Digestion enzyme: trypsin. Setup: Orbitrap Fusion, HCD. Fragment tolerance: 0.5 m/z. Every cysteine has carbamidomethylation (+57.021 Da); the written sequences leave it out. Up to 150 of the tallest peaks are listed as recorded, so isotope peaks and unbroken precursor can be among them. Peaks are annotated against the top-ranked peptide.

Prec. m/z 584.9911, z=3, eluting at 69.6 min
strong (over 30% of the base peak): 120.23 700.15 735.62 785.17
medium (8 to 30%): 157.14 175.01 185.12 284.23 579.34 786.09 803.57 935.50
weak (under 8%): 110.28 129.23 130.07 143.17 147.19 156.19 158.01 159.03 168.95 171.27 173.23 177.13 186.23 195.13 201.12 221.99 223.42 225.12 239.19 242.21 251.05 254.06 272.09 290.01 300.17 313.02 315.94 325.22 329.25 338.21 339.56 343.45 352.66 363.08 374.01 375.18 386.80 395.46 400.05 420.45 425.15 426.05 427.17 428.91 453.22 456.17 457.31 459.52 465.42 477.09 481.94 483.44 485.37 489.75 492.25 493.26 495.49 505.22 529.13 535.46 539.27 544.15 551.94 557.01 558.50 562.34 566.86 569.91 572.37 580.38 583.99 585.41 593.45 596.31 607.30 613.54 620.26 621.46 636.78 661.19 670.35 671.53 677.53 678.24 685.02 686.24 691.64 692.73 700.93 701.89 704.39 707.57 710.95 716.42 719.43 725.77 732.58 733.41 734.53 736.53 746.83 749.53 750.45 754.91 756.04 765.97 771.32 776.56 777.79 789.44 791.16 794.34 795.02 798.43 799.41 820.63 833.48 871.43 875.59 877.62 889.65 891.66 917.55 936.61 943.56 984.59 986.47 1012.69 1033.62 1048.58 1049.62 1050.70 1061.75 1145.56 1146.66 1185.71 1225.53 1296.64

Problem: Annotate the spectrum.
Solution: y1 +R (175.01), y8 (935.50), y9 +I (1048.58), y10 +P (1145.56), y12(2+) +PR (700.15), y13(2+) +A (735.62), y14(2+) +V (785.17), b2 +AI (185.12), b3 +V (284.23), a2 or y1-H2O (157.14), W immonium (159.03), y8+i (936.61), y9+i (1049.62), y10+i (1146.66)

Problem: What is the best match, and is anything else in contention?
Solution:
  AIVAPRPIGWISAMDR (99%)

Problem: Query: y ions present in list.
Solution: y1, y8, y9, y10, y12, y13 and y14.

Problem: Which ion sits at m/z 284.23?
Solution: The peak at m/z 284.23 comes from b3, that is, the first 3 residues (AIV), charge 1+.

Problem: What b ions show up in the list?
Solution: b2 and b3.